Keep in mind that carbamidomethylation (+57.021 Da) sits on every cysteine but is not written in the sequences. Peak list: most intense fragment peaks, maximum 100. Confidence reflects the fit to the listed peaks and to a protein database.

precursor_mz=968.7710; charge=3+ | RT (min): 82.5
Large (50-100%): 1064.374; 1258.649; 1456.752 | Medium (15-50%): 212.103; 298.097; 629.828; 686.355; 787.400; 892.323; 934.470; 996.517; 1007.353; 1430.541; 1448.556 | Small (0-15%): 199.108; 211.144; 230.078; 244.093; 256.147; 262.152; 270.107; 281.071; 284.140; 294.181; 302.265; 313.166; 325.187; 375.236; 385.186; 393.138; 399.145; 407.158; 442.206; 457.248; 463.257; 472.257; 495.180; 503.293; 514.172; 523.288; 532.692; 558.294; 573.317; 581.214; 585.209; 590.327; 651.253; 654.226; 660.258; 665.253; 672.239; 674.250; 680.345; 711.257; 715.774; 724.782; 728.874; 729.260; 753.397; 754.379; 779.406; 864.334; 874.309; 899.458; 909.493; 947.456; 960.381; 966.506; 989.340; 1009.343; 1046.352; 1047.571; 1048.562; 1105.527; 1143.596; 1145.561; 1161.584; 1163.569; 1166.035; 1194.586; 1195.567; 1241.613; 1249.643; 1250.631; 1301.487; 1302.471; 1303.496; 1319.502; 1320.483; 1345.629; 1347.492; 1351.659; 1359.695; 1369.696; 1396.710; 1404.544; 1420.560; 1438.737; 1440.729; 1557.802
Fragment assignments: 294.181 y2 +FK, 457.248 y3 +Y, 558.294 y4 +T, 686.355 y6 +GA, 787.400 y7 +T, 934.470 y8 +F, 1161.584 y10 +NL, 1258.649 y11 +P, 629.828 y11++, 1359.695 y12 +T, 680.345 y12++, 1456.752 y13 +P, 728.874 y13++, 1557.802 y14 +T, 779.406 y14++, 298.097 b2 +CH, 399.145 b3 +T, 514.172 b4 +D, 585.209 b5 +A, 672.239 b6 +S, 729.260 b7 +G, 892.323 b8 +Y, 1007.353 b9 +D, 1064.374 b10 +G, 532.692 b10++, 581.214 b11++ +P, 1347.492 b12 +W, 674.250 b12++, 1448.556 b13 +T, 724.782 b13++, 1143.596 y10-H2O, 1241.613 y11-NH3, 1438.737 y13-H2O, 654.226 b6-H2O, 711.257 b7-H2O, 874.309 b8-H2O, 989.340 b9-H2O, 495.180 b9-H2O++, 1046.352 b10-H2O, 665.253 b12-H2O++, 1430.541 b13-H2O, 715.774 b13-H2O++, 864.334 a8, 1420.560 a13, 199.108 TP internal, 212.103 PN internal, 256.147 PW-CO internal, 270.107 DGP internal, 284.140 PW internal, 325.187 PNL internal, 385.186 PWT internal, 442.206 GPWT internal, 472.257 PNLF internal, 523.288 PTPNL internal
Top hit: CHTDASGYDGPWTPTPNLFTGATYFK
Reliability: 99%
Calculated mass: 2903.2861 Da
Precursor mass error: +1.7 ppm
Matched intensity: 72%
Bond coverage: 21 of 25
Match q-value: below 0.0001
Protein's organism: Ectocarpus siliculosus
Neutral mass: 2903.291 Da
Residues the ladder does not order: C1-H2, N17-L18, G21-A22, F25-K26

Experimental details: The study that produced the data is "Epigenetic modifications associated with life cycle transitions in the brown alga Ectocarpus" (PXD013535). Species: Ectocarpus siliculosus. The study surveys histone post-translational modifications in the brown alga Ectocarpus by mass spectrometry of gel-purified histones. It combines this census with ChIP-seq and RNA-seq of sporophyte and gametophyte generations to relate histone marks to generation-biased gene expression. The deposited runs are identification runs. Experimental condition: strain: Ec32; material: histones from isolated nuclei; extract: acid-extracted histones, SDS-PAGE gel band, protease digest. Digestion of the proteins employed trypsin. Measured on Q Exactive HF-X (HCD).